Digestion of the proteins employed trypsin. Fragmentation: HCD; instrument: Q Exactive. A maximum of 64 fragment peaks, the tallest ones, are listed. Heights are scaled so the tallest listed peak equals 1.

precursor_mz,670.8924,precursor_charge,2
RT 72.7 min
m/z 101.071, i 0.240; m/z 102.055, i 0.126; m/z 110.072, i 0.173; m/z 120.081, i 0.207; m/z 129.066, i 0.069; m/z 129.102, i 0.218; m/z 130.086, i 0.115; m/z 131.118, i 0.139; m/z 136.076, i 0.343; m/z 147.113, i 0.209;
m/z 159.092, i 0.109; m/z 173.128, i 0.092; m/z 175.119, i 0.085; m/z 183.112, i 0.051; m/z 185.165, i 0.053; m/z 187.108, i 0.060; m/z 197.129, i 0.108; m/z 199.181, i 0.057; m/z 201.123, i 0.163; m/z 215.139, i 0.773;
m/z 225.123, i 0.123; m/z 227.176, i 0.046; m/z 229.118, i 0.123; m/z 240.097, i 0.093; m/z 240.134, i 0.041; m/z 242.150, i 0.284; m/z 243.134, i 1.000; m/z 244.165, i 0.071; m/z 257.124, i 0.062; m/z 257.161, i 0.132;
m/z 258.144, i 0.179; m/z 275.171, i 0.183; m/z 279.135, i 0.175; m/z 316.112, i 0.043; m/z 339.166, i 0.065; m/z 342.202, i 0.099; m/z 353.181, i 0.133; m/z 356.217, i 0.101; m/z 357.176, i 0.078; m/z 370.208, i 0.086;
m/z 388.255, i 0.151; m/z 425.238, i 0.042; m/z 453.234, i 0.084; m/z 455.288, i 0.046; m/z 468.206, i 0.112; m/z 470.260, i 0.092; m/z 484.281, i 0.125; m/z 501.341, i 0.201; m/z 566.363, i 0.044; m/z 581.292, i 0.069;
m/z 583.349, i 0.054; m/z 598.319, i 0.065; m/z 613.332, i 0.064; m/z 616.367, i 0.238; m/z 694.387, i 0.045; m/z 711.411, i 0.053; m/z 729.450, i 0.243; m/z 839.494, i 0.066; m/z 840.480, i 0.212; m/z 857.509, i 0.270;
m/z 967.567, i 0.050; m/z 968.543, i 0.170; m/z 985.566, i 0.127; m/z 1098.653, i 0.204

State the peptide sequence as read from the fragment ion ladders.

The neutral mass of the precursor (m/z 670.8924, 2+) is 1339.770 Da.

y ions: C-terminus first, starting mass water plus a proton (19.018):
y1 147.113: +128.095 = K
y2 275.171: +128.058 = Q
y3 388.255: +113.084 = L/I
y4 501.341: +113.086 = L/I
y5 616.367: +115.026 = D
y6 729.450: +113.083 = L/I
y7 857.509: +128.059 = Q
y8 985.566: +128.057 = Q
y9 1098.653: +113.087 = L/I
From the end of the y ladder to the whole peptide (MH+): 242.12 = a gap that could be E + L/I, or K + N

The b ions, taken from the N-terminus, build up from a proton (1.007):
b2 243.134: +242.127 = a gap that could be E + L/I, or K + N
b3 356.217: +113.083 = L/I
b4 484.281: +128.064 = Q

So far the sequence reads <gap 242.127>LQQLDLLQK, with masses in place of the unread parts. I and L are not distinguished.

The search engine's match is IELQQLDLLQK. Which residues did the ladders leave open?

- IE: calculated 242.127, observed 242.127
Peptide mass: 1339.771 Da (calculated).

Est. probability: 0.99
Interpreted peaks:
101.071 immonium Q
102.055 immonium E
129.102 y1-H2O
130.086 y1-NH3
147.113 y1
199.181 internal-LL-CO
201.123 internal-LD-CO
215.139 a2
225.123 b2-H2O
227.176 internal-LL
229.118 internal-LD
242.150 internal-LQ
243.134 b2
257.124 internal-QQ
257.161 y2-H2O
258.144 y2-NH3
275.171 y2
342.202 internal-LDL
356.217 b3
357.176 internal-QLD
370.208 internal-LQQ
388.255 y3
455.288 internal-LDLL
470.260 internal-QLDL
484.281 b4
501.341 y4
616.367 y5
729.450 y6
839.494 y7-H2O
840.480 y7-NH3
857.509 y7
968.543 y8-NH3
985.566 y8
1098.653 y9